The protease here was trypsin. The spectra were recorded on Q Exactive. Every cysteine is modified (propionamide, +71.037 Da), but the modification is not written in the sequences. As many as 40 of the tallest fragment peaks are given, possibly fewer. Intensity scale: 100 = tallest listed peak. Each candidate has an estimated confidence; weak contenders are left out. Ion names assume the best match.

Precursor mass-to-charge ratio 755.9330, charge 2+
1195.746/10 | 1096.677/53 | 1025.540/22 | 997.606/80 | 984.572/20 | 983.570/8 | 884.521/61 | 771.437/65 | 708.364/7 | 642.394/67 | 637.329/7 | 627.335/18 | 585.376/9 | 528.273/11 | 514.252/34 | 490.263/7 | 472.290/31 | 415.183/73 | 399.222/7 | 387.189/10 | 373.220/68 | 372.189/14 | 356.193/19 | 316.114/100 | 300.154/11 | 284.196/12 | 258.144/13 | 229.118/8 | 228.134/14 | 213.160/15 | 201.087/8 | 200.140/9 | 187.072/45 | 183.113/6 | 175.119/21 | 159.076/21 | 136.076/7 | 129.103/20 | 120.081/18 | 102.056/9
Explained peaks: 175.119: y1 +R, 373.220: y3 +PT, 472.290: y4 +V, 585.376: y5 +L, 642.394: y6 +G, 771.437: y7 +E, 884.521: y8 +I, 997.606: y9 +L, 1096.677: y10 +V, 1195.746: y11 +V, 187.072: b2 +DA, 316.114: b3 +E, 415.183: b4 +V, 514.252: b5 +V, 627.335: b6 +L, 356.193: y3-NH3, 159.076: a2, 387.189: a4, 201.087: int. AE, 213.160: int. VL, 229.118: int. EV, 300.154: int. AEV, 399.222: int. AEVV, 102.056: imm(E)
Assignment: DAEVVLIEGLVPTR (very likely)
Precursor mass error: +7.4 ppm | Intensity explained: 81% | Bond coverage: 11 of 13 | Order taken from the database: D1-A2, P12-T13
Probable second peptide in the scan: SGLNIGFLAFNTQK [z=2] - 258.144: b3, 372.189: b4, 490.263: y4, 637.329: y5, 708.364: y6, 1025.540: y9